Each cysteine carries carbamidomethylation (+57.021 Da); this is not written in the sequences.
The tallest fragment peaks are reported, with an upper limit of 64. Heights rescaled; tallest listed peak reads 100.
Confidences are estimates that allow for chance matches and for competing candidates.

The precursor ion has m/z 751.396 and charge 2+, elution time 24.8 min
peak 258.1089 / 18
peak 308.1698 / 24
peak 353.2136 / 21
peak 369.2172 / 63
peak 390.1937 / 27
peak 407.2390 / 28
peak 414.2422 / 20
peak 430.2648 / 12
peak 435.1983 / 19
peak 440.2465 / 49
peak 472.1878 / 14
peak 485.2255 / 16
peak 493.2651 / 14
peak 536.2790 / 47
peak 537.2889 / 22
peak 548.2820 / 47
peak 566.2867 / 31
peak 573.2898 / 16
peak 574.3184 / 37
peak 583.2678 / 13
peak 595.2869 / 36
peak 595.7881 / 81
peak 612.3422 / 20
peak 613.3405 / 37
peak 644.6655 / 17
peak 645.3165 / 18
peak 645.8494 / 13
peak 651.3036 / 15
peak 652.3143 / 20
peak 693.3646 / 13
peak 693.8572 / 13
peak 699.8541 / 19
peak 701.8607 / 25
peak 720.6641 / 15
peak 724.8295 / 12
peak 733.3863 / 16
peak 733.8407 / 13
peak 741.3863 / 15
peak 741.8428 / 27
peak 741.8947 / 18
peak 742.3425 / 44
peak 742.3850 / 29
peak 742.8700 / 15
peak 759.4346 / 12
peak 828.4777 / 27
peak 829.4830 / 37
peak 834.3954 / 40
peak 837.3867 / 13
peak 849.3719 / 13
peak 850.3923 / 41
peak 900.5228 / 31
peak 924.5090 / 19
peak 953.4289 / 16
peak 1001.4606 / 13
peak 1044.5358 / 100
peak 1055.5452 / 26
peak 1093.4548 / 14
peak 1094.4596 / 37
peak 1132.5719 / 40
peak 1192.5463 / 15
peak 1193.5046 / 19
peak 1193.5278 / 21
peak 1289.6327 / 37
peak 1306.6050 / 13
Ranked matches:
1. VLASSPIMEAIGN[Deamidated]AK - 90%
Formula: C65H112N16O22S
Intensity explained: 26%
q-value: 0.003
Source protein: Unconventional myosin-Vb (MYO5B, Q9ULV0)
Residues: 196-210
Observed mass: 1500.777 Da
Peak assignments:
peak 258.1089 / 18 [?]
peak 308.1698 / 24 [?]
peak 353.2136 / 21 [b4-H2O+]
peak 369.2172 / 63 [?]
peak 390.1937 / 27 [y4+]
peak 407.2390 / 28 [?]
peak 414.2422 / 20 [?]
peak 430.2648 / 12 [?]
peak 435.1983 / 19 [?]
peak 440.2465 / 49 [b5-H2O+]
peak 472.1878 / 14 [?]
peak 485.2255 / 16 [?]
peak 493.2651 / 14 [?]
peak 536.2790 / 47 [?]
peak 537.2889 / 22 [?]
peak 548.2820 / 47 [?]
peak 566.2867 / 31 [y11++]
peak 573.2898 / 16 [?]
peak 574.3184 / 37 [y6+]
peak 583.2678 / 13 [?]
peak 595.2869 / 36 [?]
peak 595.7881 / 81 [?]
peak 612.3422 / 20 [?]
peak 613.3405 / 37 [?]
peak 644.6655 / 17 [?]
peak 645.3165 / 18 [y13++]
peak 645.8494 / 13 [?]
peak 651.3036 / 15 [?]
peak 652.3143 / 20 [?]
peak 693.3646 / 13 [?]
peak 693.8572 / 13 [?]
peak 699.8541 / 19 [?]
peak 701.8607 / 25 [y14++]
peak 720.6641 / 15 [?]
peak 724.8295 / 12 [?]
peak 733.3863 / 16 [?]
peak 733.8407 / 13 [?]
peak 741.3863 / 15 [?]
peak 741.8428 / 27 [?]
peak 741.8947 / 18 [?]
peak 742.3425 / 44 [?]
peak 742.3850 / 29 [p-H2O++]
peak 742.8700 / 15 [p-NH3++]
peak 759.4346 / 12 [?]
peak 828.4777 / 27 [?]
peak 829.4830 / 37 [?]
peak 834.3954 / 40 [y8+]
peak 837.3867 / 13 [?]
peak 849.3719 / 13 [?]
peak 850.3923 / 41 [?]
peak 900.5228 / 31 [?]
peak 924.5090 / 19 [?]
peak 953.4289 / 16 [?]
peak 1001.4606 / 13 [?]
peak 1044.5358 / 100 [y10+]
peak 1055.5452 / 26 [?]
peak 1093.4548 / 14 [?]
peak 1094.4596 / 37 [?]
peak 1132.5719 / 40 [?]
peak 1192.5463 / 15 [?]
peak 1193.5046 / 19 [?]
peak 1193.5278 / 21 [?]
peak 1289.6327 / 37 [y13+]
peak 1306.6050 / 13 [?]

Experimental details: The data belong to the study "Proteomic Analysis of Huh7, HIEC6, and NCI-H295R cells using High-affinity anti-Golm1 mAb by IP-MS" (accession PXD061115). Species of origin: Homo sapiens. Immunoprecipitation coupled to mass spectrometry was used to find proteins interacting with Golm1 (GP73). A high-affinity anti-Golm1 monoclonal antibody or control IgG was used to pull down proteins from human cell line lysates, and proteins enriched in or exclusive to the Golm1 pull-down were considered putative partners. Sample conditions: strain: NCI-H295R; treatment: control IgG pull-down; extract: immunoprecipitation. Enzyme used for proteolysis: trypsin. Data were collected on Bruker Daltonics timsTOF series.